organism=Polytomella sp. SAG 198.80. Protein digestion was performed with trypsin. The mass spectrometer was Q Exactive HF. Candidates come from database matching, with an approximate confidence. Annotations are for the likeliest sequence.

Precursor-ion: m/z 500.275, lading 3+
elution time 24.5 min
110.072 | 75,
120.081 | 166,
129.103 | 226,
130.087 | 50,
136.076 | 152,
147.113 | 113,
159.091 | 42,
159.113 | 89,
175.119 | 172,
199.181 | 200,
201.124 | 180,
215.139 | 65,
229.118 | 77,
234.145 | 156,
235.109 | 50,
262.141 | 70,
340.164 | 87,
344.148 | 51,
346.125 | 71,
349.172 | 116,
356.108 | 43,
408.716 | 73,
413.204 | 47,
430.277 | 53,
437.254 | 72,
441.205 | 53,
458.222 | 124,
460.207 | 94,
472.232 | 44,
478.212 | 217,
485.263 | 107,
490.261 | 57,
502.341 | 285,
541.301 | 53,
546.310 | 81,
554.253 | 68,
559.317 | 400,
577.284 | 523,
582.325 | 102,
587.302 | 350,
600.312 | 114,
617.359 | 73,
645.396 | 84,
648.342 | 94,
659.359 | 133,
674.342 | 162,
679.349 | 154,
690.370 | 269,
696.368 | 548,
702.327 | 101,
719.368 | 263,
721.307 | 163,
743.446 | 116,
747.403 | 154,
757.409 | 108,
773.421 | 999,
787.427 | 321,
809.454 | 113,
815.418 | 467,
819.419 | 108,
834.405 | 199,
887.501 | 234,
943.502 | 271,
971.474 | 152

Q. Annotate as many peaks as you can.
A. 147.113 (y1) | 234.145 (y2) | 349.172 (y3) | 478.212 (y4) | 577.284 (y5) | 690.370 (y6) | 229.118 (b2) | 582.325 (b5) | 696.368 (b6) | 809.454 (b7) | 129.103 (y1-H2O) | 130.087 (y1-NH3) | 460.207 (y4-H2O) | 201.124 (a2) | 340.164 (int. PQN) | 344.148 (int. VED)

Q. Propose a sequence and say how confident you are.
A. DLKPQNLLVEDSK - 99%

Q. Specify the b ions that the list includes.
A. b2, b5, b6 and b7.

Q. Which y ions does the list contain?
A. y1, y2, y3, y4, y5 and y6.

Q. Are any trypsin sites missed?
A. It has none.

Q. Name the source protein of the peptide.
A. cyclin-dependent kinase (PPAR00522_LOCUS17380, A0A7S0YKV0, Polytomella parva), residues 135 to 147.